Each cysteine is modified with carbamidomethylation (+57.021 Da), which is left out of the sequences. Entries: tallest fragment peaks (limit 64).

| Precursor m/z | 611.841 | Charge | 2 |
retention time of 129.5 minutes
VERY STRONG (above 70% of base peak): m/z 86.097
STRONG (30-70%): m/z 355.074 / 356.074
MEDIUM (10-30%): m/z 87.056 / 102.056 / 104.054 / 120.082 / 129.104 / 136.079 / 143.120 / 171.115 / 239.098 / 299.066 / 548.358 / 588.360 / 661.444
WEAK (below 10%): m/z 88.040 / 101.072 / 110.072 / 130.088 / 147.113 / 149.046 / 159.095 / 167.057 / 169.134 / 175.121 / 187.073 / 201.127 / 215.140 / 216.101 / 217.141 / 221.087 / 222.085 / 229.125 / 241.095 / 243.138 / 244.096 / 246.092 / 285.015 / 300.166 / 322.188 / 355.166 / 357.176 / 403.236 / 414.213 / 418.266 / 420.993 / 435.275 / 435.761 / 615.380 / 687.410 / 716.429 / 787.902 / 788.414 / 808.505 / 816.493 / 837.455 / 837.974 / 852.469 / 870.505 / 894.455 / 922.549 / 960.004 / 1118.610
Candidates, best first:
  DANNFLILFR (confident)
Modified residues: none | Theoretical neutral mass: 1221.6506 Da | Share of listed intensity explained: 32% | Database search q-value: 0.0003 | Source protein: Calmodulin-regulated spectrin-associated protein 2 (CAMSAP2, Q08AD1) | Taxon: Homo sapiens | Order not fixed by the main ion series: D1-A2
Fragment matches: L/I immonium 86.10, F immonium 120.08, y5 661.44, N immonium 87.06, y4 548.36, y6 808.51, a1 88.04, y1 175.12, y3 435.28, b2 187.07, y7 922.55, y2 322.19

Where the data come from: Source organism: Homo sapiens. Urea lysis, FASP trypsin digestion; nanoLC (EASY nLC 1200, 30 cm C18, 150 min gradient) on Q Exactive HF-X, data-dependent acquisition, HCD top 60. Conditions of this sample: strain: HK-2; material: cells. Digestion enzyme: trypsin. Fragmentation was done with HCD.